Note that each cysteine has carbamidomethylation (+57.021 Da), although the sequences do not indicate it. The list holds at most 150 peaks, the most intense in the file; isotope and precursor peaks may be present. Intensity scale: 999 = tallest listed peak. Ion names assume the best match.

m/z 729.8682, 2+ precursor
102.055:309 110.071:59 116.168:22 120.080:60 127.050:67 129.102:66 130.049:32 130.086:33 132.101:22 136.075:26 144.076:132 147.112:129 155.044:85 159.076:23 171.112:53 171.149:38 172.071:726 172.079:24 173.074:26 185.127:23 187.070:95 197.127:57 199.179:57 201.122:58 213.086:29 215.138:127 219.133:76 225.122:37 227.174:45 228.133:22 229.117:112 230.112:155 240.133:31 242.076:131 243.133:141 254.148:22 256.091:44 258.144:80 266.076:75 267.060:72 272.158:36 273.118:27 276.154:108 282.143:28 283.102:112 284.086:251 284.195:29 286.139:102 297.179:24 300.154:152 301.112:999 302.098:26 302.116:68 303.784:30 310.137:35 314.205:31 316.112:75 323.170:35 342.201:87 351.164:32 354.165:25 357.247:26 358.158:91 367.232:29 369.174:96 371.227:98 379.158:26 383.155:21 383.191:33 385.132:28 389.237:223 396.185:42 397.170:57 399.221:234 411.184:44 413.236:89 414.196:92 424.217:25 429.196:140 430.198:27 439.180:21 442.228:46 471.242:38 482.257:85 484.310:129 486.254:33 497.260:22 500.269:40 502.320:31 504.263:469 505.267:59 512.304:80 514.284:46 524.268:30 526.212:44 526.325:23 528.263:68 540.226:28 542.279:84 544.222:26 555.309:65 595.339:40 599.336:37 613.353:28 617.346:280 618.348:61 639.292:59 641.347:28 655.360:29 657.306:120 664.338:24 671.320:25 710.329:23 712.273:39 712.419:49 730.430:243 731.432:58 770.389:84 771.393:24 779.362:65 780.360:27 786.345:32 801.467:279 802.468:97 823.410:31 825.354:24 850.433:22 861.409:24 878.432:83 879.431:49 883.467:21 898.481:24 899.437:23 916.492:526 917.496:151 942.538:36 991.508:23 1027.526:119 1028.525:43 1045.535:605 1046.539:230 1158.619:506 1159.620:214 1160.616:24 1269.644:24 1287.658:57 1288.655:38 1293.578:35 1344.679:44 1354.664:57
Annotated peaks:
y1 147.11
y2 276.15
y3 389.24
y4 504.26
y5 617.35
y7 801.47
y8 916.49
y9 1045.54
y10 1158.62
y11 1287.66
y12 1344.68
b2 172.07
b3 301.11
b4 414.20
y1-H2O 129.10
y1-NH3 130.09
y2-H2O 258.14
y3-H2O 371.23
y4-H2O 486.25
y5-H2O 599.34
y6-H2O 712.42
y8-H2O 898.48
y9-H2O 1027.53
y11-H2O 1269.64
b2-NH3 155.04
b3-H2O 283.10
b3-NH3 284.09
b4-H2O 396.19
b4-NH3 397.17
b5-NH3 526.21
b7-NH3 712.27
b8-NH3 825.35
a2 144.08
a3 273.12
int. GE-CO 159.08
int. AL 185.13
int. GE 187.07
int. LI-CO 199.18
int. ID-CO 201.12
int. EL-CO 215.14
int. EL-H2O 225.12
int. LI 227.17
int. ID 229.12
int. EL 243.13
int. GEL-H2O 282.14
int. GEL 300.15
int. EDA 316.11
int. LID 342.20
int. LED 358.16
int. DALI 413.24
int. GELE 429.20
int. IDLE 471.24
imm E 102.06
b2+i 173.07
b3+i 302.12
int. GELE+i 430.20
y4+i 505.27
y5+i 618.35
y7+i 802.47
y8+i 917.50
y9-H2O+i 1028.53
y9+i 1046.54
y10+i 1159.62
y10+2i 1160.62
y11+i 1288.66
Candidates:
  NGELEDALIDLEK - firm, 99%
Chemical formula: C62H103N15O25; Mass error: -2.1 ppm; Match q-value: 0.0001; Source protein: Myosin heavy chain, striated muscle-like isoform X1 (LOC116299520, A0A6P8IE54); Cleavage: one end was not made by the enzyme; Order not fixed by the main ion series: A7-L8

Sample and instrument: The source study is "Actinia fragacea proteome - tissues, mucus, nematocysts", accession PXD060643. Species: Actinia fragacea. Experimental condition: extract: SDT buffer protein extract, trypsin digest. For digestion, trypsin was used. How were the spectra acquired? On Q Exactive HF, using HCD.